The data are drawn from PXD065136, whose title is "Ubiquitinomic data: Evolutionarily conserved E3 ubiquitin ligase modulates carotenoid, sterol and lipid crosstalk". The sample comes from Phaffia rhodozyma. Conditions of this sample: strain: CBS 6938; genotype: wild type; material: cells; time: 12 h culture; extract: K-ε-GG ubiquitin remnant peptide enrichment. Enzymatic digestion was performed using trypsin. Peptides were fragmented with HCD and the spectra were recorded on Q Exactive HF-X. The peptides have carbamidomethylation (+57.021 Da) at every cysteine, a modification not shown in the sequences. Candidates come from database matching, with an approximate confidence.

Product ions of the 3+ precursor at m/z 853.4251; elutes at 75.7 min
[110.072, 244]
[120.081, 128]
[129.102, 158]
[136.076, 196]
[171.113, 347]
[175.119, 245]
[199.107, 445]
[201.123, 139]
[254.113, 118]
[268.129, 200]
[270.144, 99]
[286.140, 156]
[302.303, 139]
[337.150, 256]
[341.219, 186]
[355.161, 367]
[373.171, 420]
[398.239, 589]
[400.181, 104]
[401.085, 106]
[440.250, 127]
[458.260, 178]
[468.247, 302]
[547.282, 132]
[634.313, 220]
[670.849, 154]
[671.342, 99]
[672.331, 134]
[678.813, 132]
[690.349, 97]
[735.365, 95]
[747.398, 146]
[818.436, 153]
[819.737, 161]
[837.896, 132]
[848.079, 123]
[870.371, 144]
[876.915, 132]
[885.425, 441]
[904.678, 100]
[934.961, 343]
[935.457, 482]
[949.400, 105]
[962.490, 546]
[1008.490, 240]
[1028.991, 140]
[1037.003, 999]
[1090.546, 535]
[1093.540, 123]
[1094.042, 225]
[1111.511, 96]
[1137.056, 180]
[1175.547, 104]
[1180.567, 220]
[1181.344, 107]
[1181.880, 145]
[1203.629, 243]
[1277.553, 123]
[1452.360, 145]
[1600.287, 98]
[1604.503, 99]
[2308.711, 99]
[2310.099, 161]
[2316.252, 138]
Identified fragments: y1 +R at 175.12, y5 at 547.28, y6 +S at 634.31, y7 +L at 747.40, y8 +A at 818.44, y10 +GS at 962.49, y11 +Q at 1090.55, y12 +I at 1203.63, y13^2 +H at 670.85, y14^2 +E at 735.37, y17^2 +GNE at 885.43, y18^2 +V at 934.96, y19^2 +F at 1008.49, y20^2 +G at 1037.00, y21^2 +I at 1093.54, y22^2 +S at 1137.06, y23^2 +S at 1180.57, y24^3 +P at 819.74, b2 +TP at 199.11, b3 +S at 286.14, b4 +S at 373.17, b7 +IGF at 690.35, y17-17^2 at 876.92, b3-18 at 268.13, b4-18 at 355.16, b5-18 at 468.25, b7-18 at 672.33, a2 at 171.11, internal SI at 201.12, internal VGNE at 400.18, imm. H at 110.07, imm. F at 120.08, y18^2 M+1 at 935.46, y21^2 M+1 at 1094.04
Rank 1: TPSSIGFVGNEEHIQGSALSGEVSR
Certainty: almost certain, 99%
Formula: C108H172N32O40
Share of listed intensity explained: 67%
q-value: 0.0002
Order taken from the database: G9-E11, G16-S17, G21-S24